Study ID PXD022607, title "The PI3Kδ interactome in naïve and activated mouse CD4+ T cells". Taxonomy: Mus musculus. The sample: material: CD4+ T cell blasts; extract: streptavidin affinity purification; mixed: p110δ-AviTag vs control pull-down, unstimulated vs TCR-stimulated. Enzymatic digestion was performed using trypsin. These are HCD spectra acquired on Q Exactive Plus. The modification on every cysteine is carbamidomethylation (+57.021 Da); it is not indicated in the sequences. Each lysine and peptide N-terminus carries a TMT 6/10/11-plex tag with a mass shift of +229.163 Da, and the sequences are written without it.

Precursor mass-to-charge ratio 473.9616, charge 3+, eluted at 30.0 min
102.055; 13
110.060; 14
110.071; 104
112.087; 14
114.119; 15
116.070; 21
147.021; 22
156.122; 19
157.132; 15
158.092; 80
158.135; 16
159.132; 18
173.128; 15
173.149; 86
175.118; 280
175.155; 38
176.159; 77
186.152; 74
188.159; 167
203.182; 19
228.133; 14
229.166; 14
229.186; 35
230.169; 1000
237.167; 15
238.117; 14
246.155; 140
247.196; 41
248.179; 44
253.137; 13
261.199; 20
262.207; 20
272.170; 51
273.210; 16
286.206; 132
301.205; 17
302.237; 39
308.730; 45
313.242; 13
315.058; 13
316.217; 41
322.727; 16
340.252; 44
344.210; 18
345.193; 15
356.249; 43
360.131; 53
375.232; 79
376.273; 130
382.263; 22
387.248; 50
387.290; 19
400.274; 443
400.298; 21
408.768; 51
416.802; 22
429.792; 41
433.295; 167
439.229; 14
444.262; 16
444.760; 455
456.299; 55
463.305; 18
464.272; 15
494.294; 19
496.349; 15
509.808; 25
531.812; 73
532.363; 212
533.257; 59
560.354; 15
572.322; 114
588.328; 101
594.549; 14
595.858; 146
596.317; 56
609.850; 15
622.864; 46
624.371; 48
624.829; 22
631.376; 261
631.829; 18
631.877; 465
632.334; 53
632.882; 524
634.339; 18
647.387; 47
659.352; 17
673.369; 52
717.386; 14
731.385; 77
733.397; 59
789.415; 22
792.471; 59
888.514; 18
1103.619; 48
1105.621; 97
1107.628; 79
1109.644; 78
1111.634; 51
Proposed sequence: GKEDVGK
How sure: strong
Modifications: only the fixed ones
Precursor mass error: -5.1 ppm
Share of listed intensity explained: 28%
Bond coverage: 5 of 6
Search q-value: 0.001
Source protein: Protein RER1 (Rer1, Q9CQU3)
Residues: 186-192
Measured neutral mass: 1418.863 Da
Peak assignments:
- E immonium, 102.055
- cleaved tag, 230.169
- b2(2+), 322.727
- y1, 376.273
- b3(2+), 387.248
- y2, 433.295
- b4(2+), 444.760
- b5(2+), 494.294
- y3, 532.363
- y4, 647.387
- b4, 888.514